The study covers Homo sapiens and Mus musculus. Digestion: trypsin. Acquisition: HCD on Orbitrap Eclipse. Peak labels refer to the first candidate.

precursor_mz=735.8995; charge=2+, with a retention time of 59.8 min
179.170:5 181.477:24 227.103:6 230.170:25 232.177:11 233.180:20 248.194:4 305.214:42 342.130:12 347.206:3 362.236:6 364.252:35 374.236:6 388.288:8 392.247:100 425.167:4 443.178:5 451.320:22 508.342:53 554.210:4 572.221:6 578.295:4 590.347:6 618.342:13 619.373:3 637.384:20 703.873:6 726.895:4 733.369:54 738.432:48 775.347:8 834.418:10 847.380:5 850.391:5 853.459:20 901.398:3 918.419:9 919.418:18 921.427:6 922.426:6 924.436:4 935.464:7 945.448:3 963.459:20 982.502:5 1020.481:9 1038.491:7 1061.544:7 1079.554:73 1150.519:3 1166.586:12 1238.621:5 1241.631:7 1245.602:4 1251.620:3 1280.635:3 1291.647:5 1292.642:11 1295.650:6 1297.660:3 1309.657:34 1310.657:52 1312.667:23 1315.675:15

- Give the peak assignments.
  {"451.32": "y1", "508.34": "y2", "637.38": "y3", "738.43": "y4", "853.46": "y5", "982.50": "y6", "1079.55": "y7", "392.25": "b1", "618.34": "b3", "733.37": "b4", "834.42": "b5", "963.46": "b6", "1020.48": "b7", "619.37": "y3-H2O", "1061.54": "y7-H2O", "945.45": "b6-H2O", "364.25": "a1", "590.35": "a3", "935.46": "a6", "726.90": "p-H2O(2+)", "227.10": "int PE", "342.13": "int PEN[+0.9840]", "443.18": "int PEN[+0.9840]T", "572.22": "int PEN[+0.9840]TE", "305.21": "cleaved tag"}

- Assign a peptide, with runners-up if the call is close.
  [+304.2071]-SPEN[+0.9840]TEGK[+304.2071]
ID confidence: 0.99

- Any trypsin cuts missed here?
  No site was missed.

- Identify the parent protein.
  High mobility group nucleosome-binding domain-containing protein 3 (HMGN3, Q15651, Homo sapiens), residues 6 to 13; it is shared, with other genes numbering 1.